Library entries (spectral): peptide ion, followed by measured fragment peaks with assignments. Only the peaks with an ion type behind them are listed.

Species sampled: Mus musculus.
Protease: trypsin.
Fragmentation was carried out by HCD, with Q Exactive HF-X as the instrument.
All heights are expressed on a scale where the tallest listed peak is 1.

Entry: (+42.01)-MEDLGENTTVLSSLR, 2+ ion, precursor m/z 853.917
245.077|1.000 "ED internal"
1176.623|0.894 "y11"
418.128|0.721 "b3"
575.353|0.570 "y5"
174.059|0.467 "b1"
462.268|0.408 "y4"
990.559|0.392 "y9"
175.119|0.275 "y1"
303.101|0.250 "b2"
227.067|0.246 "ED-H2O internal"
775.470|0.242 "y7"
146.064|0.236 "a1"
876.518|0.226 "y8"
531.211|0.203 "b4"
1159.605|0.202 "y11-NH3"
375.236|0.200 "y3"
1119.600|0.195 "y10"
201.124|0.190 "TV internal"
1158.618|0.179 "y11-H2O"
216.098|0.170 "NT internal"
674.424|0.157 "y6"
588.232|0.140 "b5"
973.538|0.109 "y9-NH3"
1289.700|0.101 "y12"
972.552|0.078 "y9-H2O"
415.185|0.069 "EDLG internal"
503.219|0.061 "a4"
300.156|0.054 "LGE internal"
1387.706|0.031 "y13-NH3"
Confidence: 99%

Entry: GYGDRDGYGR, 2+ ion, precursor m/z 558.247
175.119|1.000 "y1"
193.097|0.933 "a2"
362.180|0.569 "y6 2+"
452.225|0.499 "y4"
136.076|0.454 "immonium Y"
878.375|0.305 "y8-NH3"
664.267|0.285 "b6"
112.087|0.261 "immonium R-NH3"
221.092|0.197 "b2"
395.202|0.158 "y3"
272.135|0.115 "DR internal"
941.373|0.106 "b9"
215.115|0.096 "y2-NH3"
232.141|0.086 "y2"
706.328|0.073 "y6-NH3"
448.204|0.066 "y8 2+"
884.357|0.053 "b8"
353.666|0.045 "y6-NH3 2+"
821.346|0.040 "y7-NH3"
913.384|0.032 "a9"
Confidence: 99%

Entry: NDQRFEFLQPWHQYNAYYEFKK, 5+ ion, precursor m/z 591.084
714.390|1.000 "y5"
887.425|0.660 "y13 2+"
551.320|0.392 "y4"
877.444|0.359 "y6"
937.411|0.334 "b7"
422.276|0.333 "y3"
207.113|0.313 "AY-CO internal"
745.857|0.304 "y11 2+"
942.942|0.283 "y14-NH3 2+"
276.171|0.277 "FK internal"
242.150|0.261 "LQ internal"
235.108|0.227 "AY internal"
948.486|0.221 "y7"
561.277|0.189 "QRFE internal"
1353.635|0.173 "y10"
1050.491|0.152 "b8"
1225.581|0.149 "y9"
1062.513|0.148 "y8"
357.691|0.116 "y5 2+"
1002.447|0.101 "b15 2+"
469.207|0.098 "b7 2+"
497.208|0.083 "b4-NH3"
1178.531|0.082 "b9"
1490.669|0.075 "y11"
Confidence: 99%